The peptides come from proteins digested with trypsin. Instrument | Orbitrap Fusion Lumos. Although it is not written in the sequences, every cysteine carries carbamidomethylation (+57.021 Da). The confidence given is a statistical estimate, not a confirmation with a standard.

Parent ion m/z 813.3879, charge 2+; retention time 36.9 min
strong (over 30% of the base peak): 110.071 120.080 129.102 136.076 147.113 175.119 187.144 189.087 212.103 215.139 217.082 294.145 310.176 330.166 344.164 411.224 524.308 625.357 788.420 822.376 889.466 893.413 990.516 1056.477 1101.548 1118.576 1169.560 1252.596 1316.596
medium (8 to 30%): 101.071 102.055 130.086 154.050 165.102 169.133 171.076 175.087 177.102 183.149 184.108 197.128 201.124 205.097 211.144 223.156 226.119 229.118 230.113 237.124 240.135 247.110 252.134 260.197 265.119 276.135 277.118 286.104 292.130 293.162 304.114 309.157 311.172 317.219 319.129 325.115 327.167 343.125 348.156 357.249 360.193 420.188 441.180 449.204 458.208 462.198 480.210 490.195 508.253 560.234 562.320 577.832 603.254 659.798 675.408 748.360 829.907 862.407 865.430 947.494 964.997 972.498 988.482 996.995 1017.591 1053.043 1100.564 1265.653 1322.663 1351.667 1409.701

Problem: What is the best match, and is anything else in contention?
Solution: SESGFQTTYTLTYK
P(correct): 0.99

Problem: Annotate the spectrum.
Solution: 147.11 = y1 | 310.18 = y2 | 411.22 = y3 | 524.31 = y4 | 625.36 = y5 | 788.42 = y6 | 889.47 = y7 | 990.52 = y8 | 1118.58 = y9 | 1265.65 = y10 | 1322.66 = y11 | 1409.70 = y12 | 217.08 = b2 | 304.11 = b3 | 1316.60 = b12 | 129.10 = y1-H2O | 130.09 = y1-NH3 | 972.50 = y8-H2O | 1100.56 = y9-H2O | 1101.55 = y9-NH3 | 286.10 = b3-H2O | 343.13 = b4-H2O | 490.20 = b5-H2O | 189.09 = a2 | 292.13 = internal-SGF | 420.19 = internal-SGFQ | 101.07 = immonium Q | 102.06 = immonium E | 120.08 = immonium F | 136.08 = immonium Y

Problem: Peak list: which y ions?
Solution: y1, y2, y3, y4, y5, y6, y7, y8, y9, y10, y11 and y12.